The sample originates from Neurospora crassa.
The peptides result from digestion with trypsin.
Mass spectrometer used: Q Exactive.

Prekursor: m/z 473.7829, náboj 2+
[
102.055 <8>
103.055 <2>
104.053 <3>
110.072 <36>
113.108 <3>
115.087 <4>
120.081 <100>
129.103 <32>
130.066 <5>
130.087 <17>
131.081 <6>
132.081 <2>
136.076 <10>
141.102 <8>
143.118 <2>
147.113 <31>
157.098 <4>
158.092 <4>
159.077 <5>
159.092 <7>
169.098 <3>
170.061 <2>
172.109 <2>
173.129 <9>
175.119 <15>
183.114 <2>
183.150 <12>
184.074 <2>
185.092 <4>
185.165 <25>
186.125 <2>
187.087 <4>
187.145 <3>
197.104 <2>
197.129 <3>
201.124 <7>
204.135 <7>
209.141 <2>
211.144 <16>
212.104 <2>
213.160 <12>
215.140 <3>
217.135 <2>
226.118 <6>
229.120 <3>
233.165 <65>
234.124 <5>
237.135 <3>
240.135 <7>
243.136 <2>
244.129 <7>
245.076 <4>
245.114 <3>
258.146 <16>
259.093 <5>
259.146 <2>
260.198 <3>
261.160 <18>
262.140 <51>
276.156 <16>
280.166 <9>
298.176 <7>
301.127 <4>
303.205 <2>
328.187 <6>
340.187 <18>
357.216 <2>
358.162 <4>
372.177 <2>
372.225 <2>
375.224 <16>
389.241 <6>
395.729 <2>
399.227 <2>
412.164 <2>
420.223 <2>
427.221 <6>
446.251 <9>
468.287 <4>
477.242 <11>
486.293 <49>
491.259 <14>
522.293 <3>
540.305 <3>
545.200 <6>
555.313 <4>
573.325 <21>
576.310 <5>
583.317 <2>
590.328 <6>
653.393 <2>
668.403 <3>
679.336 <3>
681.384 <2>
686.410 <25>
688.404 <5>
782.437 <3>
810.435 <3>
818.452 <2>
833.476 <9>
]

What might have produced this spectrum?
* LFLSPLEK	99%

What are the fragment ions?
y1 147.113 | y2 276.156 | y3 389.241 | y4 486.293 | y5 573.325 | y6 686.410 | y7 833.476 | b2 261.160 | y1-H2O 129.103 | y1-NH3 130.087 | y2-H2O 258.146 | y4-H2O 468.287 | y5-H2O 555.313 | y6-H2O 668.403 | a2 233.165 | int(SP-CO) 157.098 | int(LS-CO) 173.129 | int(LS-H2O) 183.114 | int(PL-CO) 183.150 | int(SP) 185.092 | int(LS) 201.124 | int(PL) 211.144 | int(LE-CO) 215.140 | int(LE) 243.136 | int(LSP-H2O) 280.166 | int(LSP) 298.176 | int(PLE) 340.187 | int(SPLE) 427.221 | imm(E) 102.055 | imm(F) 120.081

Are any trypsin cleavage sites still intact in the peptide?
Missed cleavages: none.

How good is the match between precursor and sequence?
Taking 473.7840 as the calculated m/z, the error equals -2.4 ppm.